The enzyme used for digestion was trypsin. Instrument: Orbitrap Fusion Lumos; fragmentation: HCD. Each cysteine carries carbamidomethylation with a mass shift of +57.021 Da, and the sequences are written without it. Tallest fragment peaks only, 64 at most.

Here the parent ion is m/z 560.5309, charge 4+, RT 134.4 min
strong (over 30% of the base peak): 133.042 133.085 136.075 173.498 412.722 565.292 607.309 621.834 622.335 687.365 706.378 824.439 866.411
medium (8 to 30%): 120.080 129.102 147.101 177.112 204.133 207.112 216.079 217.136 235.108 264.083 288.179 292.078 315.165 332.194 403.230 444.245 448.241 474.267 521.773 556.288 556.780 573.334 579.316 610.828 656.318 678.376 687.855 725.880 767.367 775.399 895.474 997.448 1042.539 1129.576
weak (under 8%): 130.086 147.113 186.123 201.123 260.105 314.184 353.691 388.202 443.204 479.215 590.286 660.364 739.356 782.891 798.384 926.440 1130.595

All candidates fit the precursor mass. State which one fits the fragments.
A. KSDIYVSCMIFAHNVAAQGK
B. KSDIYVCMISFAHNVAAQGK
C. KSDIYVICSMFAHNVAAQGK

B, KSDIYVCMISFAHNVAAQGK.

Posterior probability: 99%
Annotation: y1+ = 147.113, y2+ = 204.133, y3+ = 332.194, y4+ = 403.230, y5+ = 474.267, y6+ = 573.334, y8+ = 824.439, y8++ = 412.722, y9+ = 895.474, y9++ = 448.241, y10+ = 1042.539, y10++ = 521.773, y11+ = 1129.576, y11++ = 565.292, y12++ = 621.834, y14++ = 767.367, b4+ = 444.245, b5+ = 607.309, b6+ = 706.378, b6++ = 353.691, b7+ = 866.411, b8+ = 997.448, y1-H2O+ = 129.102, y1-NH3+ = 130.086, y2-H2O+ = 186.123, y3-H2O+ = 314.184, y3-NH3+ = 315.165, y11-H2O++ = 556.288, y11-NH3++ = 556.780, b5-NH3+ = 590.286, a5+ = 579.316, internal-IS = 201.123, internal-SF-CO = 207.112, internal-SF = 235.108, internal-VC = 260.105, internal-CM-CO = 264.083, internal-CM = 292.078, internal-SFAH = 443.204, internal-SDIY = 479.215, Imm-F = 120.080, Imm-C(cam) = 133.042, Imm-Y = 136.075, y12++ iso1 = 622.335